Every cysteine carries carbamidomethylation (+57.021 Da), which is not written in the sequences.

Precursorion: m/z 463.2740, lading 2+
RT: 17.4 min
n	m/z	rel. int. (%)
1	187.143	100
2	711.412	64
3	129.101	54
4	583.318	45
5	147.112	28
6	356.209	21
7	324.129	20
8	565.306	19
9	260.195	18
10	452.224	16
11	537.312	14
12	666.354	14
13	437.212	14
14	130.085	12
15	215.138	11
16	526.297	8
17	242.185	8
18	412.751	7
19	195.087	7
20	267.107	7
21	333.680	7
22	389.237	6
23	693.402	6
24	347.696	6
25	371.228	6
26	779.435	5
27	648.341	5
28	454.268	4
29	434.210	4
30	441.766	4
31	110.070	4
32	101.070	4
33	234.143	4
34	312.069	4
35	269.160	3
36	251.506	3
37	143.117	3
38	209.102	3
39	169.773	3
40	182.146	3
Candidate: TLKGHEIK, probability 0.99
Elemental formula: C41H72N12O12; Monoisotopic mass: 924.5393 Da; Explained intensity: 94%; Backbone bonds with an ion: 7 of 7; From protein: Aminotransferase (Fjoh_1747, A5FJ40); Measured neutral mass: 924.533 Da
Annotation: 187.143 a2; 711.412 y6; 129.101 y1-H2O; 583.318 y5; 147.112 y1; 356.209 y6²⁺; 324.129 internal GHE; 565.306 y5-H2O; 260.195 y2; 452.224 internal KGHE; 537.312 b5; 666.354 b6; 437.212 internal GHEI; 130.085 y1-NH3; 215.138 b2; 526.297 y4; 242.185 y2-H2O; 412.751 y7²⁺; 195.087 internal GH; 267.107 internal HE; 333.680 b6²⁺; 389.237 y3; 693.402 y6-H2O; 347.696 y6-NH3²⁺; 371.228 y3-H2O; 779.435 b7; 648.341 b6-H2O; 454.268 prec-H2O²⁺; 110.070 Imm-H; 269.160 b5²⁺

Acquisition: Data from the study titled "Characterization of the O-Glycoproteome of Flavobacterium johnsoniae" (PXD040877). Sample source (organism): Flavobacterium johnsoniae UW101. Sample conditions: strain: UW101; material: soluble fraction; extract: SDS-PAGE gel bands, trypsin digest. The digestion used trypsin. MS instrument: Orbitrap Fusion Lumos.